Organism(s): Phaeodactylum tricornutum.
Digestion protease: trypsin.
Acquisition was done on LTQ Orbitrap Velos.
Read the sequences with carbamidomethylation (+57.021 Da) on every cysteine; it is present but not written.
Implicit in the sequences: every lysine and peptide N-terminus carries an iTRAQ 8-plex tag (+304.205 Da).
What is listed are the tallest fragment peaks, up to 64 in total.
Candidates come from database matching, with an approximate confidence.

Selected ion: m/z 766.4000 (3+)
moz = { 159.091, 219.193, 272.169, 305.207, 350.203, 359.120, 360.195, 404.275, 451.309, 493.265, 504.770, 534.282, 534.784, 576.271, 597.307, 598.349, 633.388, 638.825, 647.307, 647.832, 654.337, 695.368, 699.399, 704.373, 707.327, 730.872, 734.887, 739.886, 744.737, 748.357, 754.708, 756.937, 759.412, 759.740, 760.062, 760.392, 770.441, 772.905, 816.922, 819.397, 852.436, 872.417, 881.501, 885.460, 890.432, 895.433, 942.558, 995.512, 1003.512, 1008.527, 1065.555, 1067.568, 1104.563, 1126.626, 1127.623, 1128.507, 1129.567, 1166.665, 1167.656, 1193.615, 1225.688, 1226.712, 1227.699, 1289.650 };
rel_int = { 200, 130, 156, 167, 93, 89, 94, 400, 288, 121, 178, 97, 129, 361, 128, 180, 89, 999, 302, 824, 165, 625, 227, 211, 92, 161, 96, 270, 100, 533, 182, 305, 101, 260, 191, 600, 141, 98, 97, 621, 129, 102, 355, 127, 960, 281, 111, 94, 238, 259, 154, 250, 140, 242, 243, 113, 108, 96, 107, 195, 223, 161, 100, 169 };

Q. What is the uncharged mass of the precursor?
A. The m/z less the proton mass (1.00728), all multiplied by 3, is 2296.178 Da.

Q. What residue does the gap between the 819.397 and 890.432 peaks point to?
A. gap=71.035; residue=alanine (A); residue mass=71.037

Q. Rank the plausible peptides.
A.
1. GLSAM(+15.99)DLGQTLAATASEQGR - 99%

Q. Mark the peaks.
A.
ion	m/z
y3+	360.195
y5+	576.271
y6+	647.307
y7+	748.357
y8+	819.397
y9+	890.432
y10+	1003.512
y11+	1104.563
y13+	1289.650
b4+	633.388
b6+	895.433
b7+	1008.527
b8+	1065.555
b9+	1193.615
y9-H2O+	872.417
y10-H2O++	493.265
precursor-H2O+++	760.392

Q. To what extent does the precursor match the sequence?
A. Calculation gives m/z 766.3951, hence an error of +6.3 ppm.

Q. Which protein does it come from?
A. Uncharacterized protein (PTTT1_LOCUS55612, A0A8J9THA9), residues 123 to 142.

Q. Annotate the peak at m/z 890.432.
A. Ion y9+ is the peak at m/z 890.432: the last 9 residues (AATASEQGR), charge 1+.